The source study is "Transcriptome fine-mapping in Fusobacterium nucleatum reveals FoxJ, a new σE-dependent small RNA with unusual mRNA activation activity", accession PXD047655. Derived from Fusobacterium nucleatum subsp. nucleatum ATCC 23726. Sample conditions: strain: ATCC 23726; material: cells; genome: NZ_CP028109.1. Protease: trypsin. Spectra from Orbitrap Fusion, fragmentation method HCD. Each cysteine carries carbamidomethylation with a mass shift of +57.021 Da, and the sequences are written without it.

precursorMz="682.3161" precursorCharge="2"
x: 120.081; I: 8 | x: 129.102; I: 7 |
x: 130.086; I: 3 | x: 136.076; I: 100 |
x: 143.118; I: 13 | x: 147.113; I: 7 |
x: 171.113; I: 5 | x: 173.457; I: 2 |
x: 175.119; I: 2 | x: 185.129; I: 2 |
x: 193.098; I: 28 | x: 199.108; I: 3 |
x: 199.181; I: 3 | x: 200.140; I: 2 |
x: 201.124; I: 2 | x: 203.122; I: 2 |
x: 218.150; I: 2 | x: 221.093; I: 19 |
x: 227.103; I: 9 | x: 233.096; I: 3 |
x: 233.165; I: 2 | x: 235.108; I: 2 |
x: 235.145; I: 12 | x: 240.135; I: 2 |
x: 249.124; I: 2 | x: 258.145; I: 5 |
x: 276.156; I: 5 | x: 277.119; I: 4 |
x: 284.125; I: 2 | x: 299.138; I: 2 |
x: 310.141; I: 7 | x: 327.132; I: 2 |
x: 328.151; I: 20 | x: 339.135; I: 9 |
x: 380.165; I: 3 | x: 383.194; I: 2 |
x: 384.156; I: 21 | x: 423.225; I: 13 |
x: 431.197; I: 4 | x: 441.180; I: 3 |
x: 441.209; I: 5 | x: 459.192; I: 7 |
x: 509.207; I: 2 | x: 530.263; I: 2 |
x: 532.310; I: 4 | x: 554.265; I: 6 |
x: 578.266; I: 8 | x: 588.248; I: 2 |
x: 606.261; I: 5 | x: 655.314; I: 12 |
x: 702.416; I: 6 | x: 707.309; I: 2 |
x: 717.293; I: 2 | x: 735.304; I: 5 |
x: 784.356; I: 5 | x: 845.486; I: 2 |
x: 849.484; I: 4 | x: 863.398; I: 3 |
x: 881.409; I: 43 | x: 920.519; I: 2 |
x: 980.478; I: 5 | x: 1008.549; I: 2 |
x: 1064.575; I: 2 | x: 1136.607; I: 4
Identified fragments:
147.11: y1
276.16: y2
423.23: y3
554.27: y4
655.31: y5
784.36: y6
881.41: y7
441.21: y7²⁺
980.48: y8
221.09: b2
384.16: b3
129.10: y1-H2O
130.09: y1-NH3
258.15: y2-H2O
863.40: y7-H2O
193.10: a2
199.11: internal-PE-CO
227.10: internal-PE
233.10: internal-TM
249.12: internal-FE-CO
277.12: internal-FE
310.14: internal-PET-H2O
328.15: internal-PET
380.17: internal-TMF
459.19: internal-PETM
509.21: internal-ETMF
606.26: internal-PETMF
735.30: internal-PETMFE
120.08: imm(F)
136.08: imm(Y)
Putative peptide: GYYVPETMFEK (confident)
Mods: none
Theoretical neutral mass: 1362.6166 Da
Precursor error: +0.8 ppm
Matched intensity: 76%
Protein: Alpha-2-macroglobulin family protein (HMPREF0397_0223, D5RAI8)
Taxon: Fusobacterium nucleatum
Residues whose order the peaks leave open: G1-Y2